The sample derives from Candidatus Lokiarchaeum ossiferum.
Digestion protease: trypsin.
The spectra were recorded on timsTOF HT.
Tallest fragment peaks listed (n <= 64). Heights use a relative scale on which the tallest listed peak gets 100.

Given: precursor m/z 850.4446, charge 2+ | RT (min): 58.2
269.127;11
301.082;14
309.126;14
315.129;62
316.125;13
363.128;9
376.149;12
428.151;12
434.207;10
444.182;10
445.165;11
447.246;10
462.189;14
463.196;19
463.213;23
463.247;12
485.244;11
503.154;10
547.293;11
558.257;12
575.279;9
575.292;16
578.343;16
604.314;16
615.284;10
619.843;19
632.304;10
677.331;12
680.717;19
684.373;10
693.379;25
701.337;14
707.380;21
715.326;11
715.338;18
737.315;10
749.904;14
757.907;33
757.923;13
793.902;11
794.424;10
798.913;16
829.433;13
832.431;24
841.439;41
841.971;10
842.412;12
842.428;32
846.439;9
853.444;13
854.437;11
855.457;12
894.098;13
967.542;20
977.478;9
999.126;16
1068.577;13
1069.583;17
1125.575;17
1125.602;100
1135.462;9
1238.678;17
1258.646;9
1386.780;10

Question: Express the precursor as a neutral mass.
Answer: 1698.875 Da, where the mass equals 2 times (m/z − 1.00728).

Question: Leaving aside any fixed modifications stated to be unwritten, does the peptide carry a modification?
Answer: The answer is no.

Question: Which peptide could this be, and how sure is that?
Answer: NAEFIGTLFEQFRK, probability 0.99

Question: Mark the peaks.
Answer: 315.129: b3, 444.182: b4-H2O, 445.165: b4-NH3, 558.257: b5-NH3, 575.279: b5, 578.343: y4, 615.284: b6-NH3, 619.843: y10++, 632.304: b6, 684.373: y11-H2O++, 693.379: y11++, 707.380: y5, 715.338: b7-H2O, 757.907: y12++, 841.439: p-H2O++, 846.439: b8, 854.437: y6, 967.542: y7, 1068.577: y8, 1069.583: y8 isotope, 1125.602: y9, 1238.678: y10

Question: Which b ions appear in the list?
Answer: b3, b5, b6 and b8.